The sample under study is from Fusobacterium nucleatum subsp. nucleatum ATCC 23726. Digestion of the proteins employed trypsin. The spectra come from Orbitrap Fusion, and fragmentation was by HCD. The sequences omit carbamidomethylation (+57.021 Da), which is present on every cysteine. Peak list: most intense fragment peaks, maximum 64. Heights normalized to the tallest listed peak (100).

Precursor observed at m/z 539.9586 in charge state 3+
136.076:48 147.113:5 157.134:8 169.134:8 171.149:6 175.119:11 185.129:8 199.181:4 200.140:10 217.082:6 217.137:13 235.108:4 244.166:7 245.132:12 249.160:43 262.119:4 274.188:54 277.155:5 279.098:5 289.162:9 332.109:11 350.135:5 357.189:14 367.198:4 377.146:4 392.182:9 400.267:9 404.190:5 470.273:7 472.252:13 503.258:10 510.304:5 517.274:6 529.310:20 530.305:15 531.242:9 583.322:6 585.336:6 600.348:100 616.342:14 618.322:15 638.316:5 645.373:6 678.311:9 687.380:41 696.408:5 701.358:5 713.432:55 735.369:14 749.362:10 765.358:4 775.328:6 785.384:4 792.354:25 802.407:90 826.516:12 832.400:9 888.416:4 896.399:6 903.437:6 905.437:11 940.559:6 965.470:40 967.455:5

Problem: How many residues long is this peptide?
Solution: 14 residues in total.

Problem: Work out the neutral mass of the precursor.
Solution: That works out to 1616.854 Da: (m/z − 1.00728) × 3.

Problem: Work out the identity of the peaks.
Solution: 147.113 = y_1, 244.166 = y_2, 400.267 = y_3, 529.310 = y_4, 600.348 = y_5, 713.432 = y_6, 826.516 = y_7, 940.559 = y_8, 200.140 = b_2, 531.242 = b_5, 678.311 = b_6, 792.354 = b_7, 905.437 = b_8, 583.322 = y_5-NH3, 696.408 = y_6-NH3, 701.358 = y_12-NH3 2+, 775.328 = b_7-NH3, 888.416 = b_8-NH3, 332.109 = int SED, 357.189 = int AER, 377.146 = int DFN, 470.273 = int LAER

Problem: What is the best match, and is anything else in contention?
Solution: AKSEDFNLLAERPK
Match probability: 99%
Alternative assignments: n/a

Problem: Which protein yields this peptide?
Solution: dTDP-4-dehydrorhamnose reductase (rfbD, D5RFH7), residues 252 to 265.

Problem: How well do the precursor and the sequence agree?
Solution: Calc. m/z 539.9580, error +1.1 ppm.

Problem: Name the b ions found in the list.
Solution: b2, b5, b6, b7 and b8.